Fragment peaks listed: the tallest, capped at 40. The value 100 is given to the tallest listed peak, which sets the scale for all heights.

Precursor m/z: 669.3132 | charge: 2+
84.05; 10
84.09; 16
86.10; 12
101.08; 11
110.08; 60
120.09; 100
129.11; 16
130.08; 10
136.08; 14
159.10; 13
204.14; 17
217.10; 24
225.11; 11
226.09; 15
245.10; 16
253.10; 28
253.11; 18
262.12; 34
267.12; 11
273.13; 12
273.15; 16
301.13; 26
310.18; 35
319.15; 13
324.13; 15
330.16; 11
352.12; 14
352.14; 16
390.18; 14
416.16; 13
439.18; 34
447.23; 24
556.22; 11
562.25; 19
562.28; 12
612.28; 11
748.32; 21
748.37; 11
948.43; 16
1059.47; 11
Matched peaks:
- 310.18: y2 +YK
- 447.23: y3 +H
- 562.25: y4 +D
- 748.32: y5 +W
- 948.43: y7 +SL
- 262.12: b2 +FN
- 390.18: b3 +Q
- 130.08: y1-NH3
- 1059.47: y8-NH3
- 245.10: b2-NH3
Potential peptides:
  FNQSLWDHYK 0.99
Error: -6.1 ppm; Intensity explained: 25%; Backbone bonds with an ion: 6 of 9; Measured neutral mass: 1336.612 Da

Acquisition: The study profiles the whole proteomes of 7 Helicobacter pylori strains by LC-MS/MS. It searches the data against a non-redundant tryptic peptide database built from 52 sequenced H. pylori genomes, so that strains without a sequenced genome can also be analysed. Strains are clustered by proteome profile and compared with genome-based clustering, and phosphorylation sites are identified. Sample conditions: organism: Helicobacter pylori. Digestion of the proteins employed trypsin.